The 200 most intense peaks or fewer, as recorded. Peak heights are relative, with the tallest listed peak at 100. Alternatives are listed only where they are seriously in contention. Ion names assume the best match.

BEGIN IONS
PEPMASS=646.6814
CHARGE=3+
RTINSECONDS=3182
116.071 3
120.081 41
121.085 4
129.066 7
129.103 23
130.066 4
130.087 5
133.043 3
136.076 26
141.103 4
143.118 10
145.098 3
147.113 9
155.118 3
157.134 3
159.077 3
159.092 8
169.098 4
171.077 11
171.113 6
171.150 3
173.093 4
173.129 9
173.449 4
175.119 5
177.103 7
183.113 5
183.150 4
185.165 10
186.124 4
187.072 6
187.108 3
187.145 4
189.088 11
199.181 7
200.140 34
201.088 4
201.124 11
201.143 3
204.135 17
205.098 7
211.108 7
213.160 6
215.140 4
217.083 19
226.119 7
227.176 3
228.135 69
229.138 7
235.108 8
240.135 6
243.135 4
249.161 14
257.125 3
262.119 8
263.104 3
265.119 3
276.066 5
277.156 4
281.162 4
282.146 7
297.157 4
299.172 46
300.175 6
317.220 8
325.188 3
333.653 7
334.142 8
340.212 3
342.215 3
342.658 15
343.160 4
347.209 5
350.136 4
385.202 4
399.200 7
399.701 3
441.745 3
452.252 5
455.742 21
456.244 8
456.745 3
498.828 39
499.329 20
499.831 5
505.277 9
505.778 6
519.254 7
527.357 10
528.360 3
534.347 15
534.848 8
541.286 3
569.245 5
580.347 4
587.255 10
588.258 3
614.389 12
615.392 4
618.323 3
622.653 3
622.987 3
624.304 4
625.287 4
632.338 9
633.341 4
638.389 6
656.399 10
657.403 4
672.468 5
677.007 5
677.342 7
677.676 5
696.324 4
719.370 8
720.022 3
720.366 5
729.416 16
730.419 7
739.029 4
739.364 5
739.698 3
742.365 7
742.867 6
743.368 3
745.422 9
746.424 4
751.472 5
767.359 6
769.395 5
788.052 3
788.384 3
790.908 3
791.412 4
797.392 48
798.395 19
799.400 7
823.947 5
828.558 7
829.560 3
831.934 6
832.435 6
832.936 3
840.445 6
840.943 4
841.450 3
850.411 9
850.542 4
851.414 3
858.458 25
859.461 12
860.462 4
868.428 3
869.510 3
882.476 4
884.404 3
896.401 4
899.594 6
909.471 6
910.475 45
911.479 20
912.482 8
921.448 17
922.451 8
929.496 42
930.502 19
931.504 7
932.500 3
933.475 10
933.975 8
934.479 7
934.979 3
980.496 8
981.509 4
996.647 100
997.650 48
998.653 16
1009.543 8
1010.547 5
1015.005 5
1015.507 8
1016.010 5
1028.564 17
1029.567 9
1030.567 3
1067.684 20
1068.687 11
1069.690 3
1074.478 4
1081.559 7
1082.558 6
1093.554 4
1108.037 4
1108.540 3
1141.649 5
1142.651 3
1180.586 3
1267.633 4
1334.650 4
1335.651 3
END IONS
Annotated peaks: y1 +K at 147.113 | y2 +G at 204.135 | y3 +L at 317.220 | y5 +PL at 527.357 | y6 +S at 614.389 | y7 +D at 729.416 | y8 +E at 858.458 | y9 +A at 929.496 | y10 +V at 1028.564 | y11 +L at 1141.649 | b5 at 587.255 | b6++ +P at 342.658 | b7 +I at 797.392 | b7++ at 399.200 | b8 +L at 910.475 | b8++ at 455.742 | b9 +V at 1009.543 | b9++ at 505.277 | y1-H2O at 129.103 | y1-NH3 at 130.087 | y2-H2O at 186.124 | y2-NH3 at 187.108 | y8-H2O at 840.445 | b5-H2O at 569.245 | b6-H2O++ at 333.653 | b6-NH3++ at 334.142 | a7 at 769.395 | a8 at 882.476 | b6++ isotope at 343.160 | b7++ isotope at 399.701 | b8++ isotope at 456.244 | b8++ 2nd isotope at 456.745 | b9++ isotope at 505.778 | y5 isotope at 528.360 | b5 isotope at 588.258 | y6 isotope at 615.392 | y7 isotope at 730.419 | b7 isotope at 798.395 | b7 2nd isotope at 799.400 | y8-H2O isotope at 841.450 | y8 isotope at 859.461 | y8 2nd isotope at 860.462 | b8 isotope at 911.479 | b8 2nd isotope at 912.482 | y9 isotope at 930.502 | y9 2nd isotope at 931.504 | y9 3rd isotope at 932.500 | b9 isotope at 1010.547 | y10 isotope at 1029.567 | y10 2nd isotope at 1030.567 | y11 isotope at 1142.651
Proposed sequence: NRNDSPILVAEDSPLLGK
Match confidence: very strong, 99%
Close rivals: none
Mods: none | Monoisotopic mass: 1937.0218 Da | Mass error: +0.3 ppm | Cleavages seen: 12 of 17 | Precursor neutral mass: 1937.022 Da
Likely interfering peptide: TDFGEYGEVNKAWTADDVKGFTK, 4+, precursor 645.31. Ions: b2 at 217.083 | y4 at 452.252 | y5 at 580.347 | y8 at 909.471 | y10 at 1081.559 | y11 at 1267.633

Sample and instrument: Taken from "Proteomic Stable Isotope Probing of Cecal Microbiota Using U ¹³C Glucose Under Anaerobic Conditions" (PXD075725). Experimental condition: organism: mouse cecal microbiota; treatment: 100% U-13C glucose labelling; medium: deoxygenated M9 medium with 0.3 g/L sodium thioglycolate; setting: anaerobic incubation. Proteins were subjected to digestion with trypsin. MS/MS on Orbitrap Fusion Lumos, fragmentation by HCD.